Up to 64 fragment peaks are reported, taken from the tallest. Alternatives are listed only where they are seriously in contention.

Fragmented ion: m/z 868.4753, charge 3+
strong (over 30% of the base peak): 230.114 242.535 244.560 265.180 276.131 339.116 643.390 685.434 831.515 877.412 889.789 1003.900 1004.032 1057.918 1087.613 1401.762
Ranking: {"LM(+15.99)AEVPYGVLLSGGLDSSLIAAIAAR": 0.60, "something else": 0.40}
Neutral mass: 2602.404 Da
Fragment matches: 685.434 y7, 877.412 b8, 1087.613 y11, 1401.762 y15

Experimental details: The sample material stems from Saccharomyces cerevisiae. The protein sample was treated with trypsin for digestion. The instrument in this experiment was Orbitrap Fusion Lumos. Charge deconvolution was applied to those fragments whose charge was readable.